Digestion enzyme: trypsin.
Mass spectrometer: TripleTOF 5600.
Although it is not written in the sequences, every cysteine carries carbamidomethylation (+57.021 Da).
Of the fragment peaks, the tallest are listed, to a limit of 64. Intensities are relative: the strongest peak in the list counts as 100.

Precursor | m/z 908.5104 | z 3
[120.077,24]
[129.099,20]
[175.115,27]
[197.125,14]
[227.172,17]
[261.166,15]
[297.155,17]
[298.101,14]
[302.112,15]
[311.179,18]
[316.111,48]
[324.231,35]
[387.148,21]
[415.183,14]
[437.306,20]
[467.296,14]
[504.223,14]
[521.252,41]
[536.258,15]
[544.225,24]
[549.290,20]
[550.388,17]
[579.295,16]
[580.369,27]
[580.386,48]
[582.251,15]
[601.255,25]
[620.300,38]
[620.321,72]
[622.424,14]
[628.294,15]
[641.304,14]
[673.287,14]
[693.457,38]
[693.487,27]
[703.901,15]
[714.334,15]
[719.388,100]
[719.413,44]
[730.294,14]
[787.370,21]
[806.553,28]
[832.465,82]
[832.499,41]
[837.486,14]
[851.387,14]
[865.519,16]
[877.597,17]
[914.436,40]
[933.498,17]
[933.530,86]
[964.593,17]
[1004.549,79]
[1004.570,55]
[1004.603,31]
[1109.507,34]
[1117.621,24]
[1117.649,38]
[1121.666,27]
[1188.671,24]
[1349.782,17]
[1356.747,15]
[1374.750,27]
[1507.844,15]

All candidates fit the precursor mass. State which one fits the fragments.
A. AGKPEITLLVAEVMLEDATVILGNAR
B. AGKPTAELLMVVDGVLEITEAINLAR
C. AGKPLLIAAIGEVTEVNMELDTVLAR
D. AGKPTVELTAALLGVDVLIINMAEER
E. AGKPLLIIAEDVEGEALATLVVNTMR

The answer is AGKPLLIIAEDVEGEALATLVVNTMR, option E.

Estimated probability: 99%
Interpreted peaks: 719.388 is y6, 933.530 is y8, 832.465 is y7, 1004.549 is y9, 620.321 is y5, 580.386 is b6, 521.252 is y4, 1117.649 is y10, 693.457 is b7, 324.231 is PLL internal, 806.553 is b8, 1374.750 is y13, 1121.666 is b11, 1188.671 is y11, 120.077 is b3-H2O(2+), 1349.782 is b13, 877.597 is b9, 703.901 is b14(2+), 1356.747 is y13-H2O, 415.183 is AEDV internal, 467.296 is b5, 504.223 is y4-NH3